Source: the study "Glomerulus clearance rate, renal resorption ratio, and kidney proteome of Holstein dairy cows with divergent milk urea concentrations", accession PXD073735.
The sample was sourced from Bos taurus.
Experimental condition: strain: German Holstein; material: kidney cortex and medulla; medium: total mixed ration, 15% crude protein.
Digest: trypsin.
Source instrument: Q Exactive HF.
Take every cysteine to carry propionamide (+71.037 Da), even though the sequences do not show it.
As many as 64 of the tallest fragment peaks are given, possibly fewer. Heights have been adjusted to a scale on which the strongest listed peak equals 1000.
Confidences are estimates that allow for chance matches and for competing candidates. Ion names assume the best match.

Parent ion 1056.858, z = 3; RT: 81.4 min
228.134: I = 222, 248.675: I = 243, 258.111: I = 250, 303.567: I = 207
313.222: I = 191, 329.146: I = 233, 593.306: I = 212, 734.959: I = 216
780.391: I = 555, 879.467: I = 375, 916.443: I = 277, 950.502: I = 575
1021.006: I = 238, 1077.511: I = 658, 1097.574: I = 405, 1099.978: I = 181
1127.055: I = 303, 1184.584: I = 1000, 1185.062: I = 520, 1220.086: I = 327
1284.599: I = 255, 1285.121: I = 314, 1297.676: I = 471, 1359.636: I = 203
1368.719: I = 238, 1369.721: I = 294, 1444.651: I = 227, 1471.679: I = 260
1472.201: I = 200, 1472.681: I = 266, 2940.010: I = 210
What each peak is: y6 = 780.391, y7 +V = 879.467, y8 +A = 950.502, y9 +F = 1097.574, y10 +S = 1184.584, y11 +L = 1297.676, y12 +A = 1368.719, y19++ = 1077.511, y20++ +V = 1127.055, y22++ +AD = 1220.086, y23++ +E = 1284.599, y27++ = 1471.679, b9 = 916.443, b14 = 1444.651, int VQ = 228.134, int DVN = 329.146, y12 isotope = 1369.721
Leading candidate: LLGGLM(ox)EADVNEEGVQEALSFAVSEFNKR 90%
Chemical formula: C137H218N36O48S; Calculated mass: 3167.5445 Da; Intensity explained: 66%; Backbone bonds with an ion: 13 of 28; Species: Bos taurus; Measured neutral mass: 3167.552 Da